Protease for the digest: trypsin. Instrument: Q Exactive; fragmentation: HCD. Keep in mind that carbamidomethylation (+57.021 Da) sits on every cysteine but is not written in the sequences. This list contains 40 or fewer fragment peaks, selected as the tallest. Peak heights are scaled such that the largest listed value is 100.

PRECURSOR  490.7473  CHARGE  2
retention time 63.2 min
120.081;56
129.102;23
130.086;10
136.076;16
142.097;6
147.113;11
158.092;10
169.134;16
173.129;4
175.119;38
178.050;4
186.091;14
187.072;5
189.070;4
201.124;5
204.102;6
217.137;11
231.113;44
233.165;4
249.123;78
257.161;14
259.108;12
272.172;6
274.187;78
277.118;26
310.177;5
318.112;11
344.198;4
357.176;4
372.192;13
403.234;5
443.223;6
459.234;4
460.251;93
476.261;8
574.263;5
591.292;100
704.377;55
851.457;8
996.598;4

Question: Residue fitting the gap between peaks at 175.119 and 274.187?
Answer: The gap comes to 99.068. The residue that fits is valine (V), residue mass 99.068.

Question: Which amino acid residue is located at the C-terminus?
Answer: Residue: arginine (R).

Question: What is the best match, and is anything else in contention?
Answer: EFLMGEVR
Conf.: 99%

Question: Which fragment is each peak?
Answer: 120.081 [immonium F], 158.092 [y1-NH3], 175.119 [y1], 187.072 [int(GE)], 189.070 [int(MG)], 249.123 [a2], 257.161 [y2-NH3], 259.108 [b2-H2O], 274.187 [y2], 277.118 [b2], 318.112 [int(MGE)], 372.192 [b3-H2O], 403.234 [y3], 443.223 [y4-NH3], 460.251 [y4], 574.263 [y5-NH3], 591.292 [y5], 704.377 [y6]

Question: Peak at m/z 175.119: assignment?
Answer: m/z 175.119 is identified as y1, representing the last residue (R), charge 1+.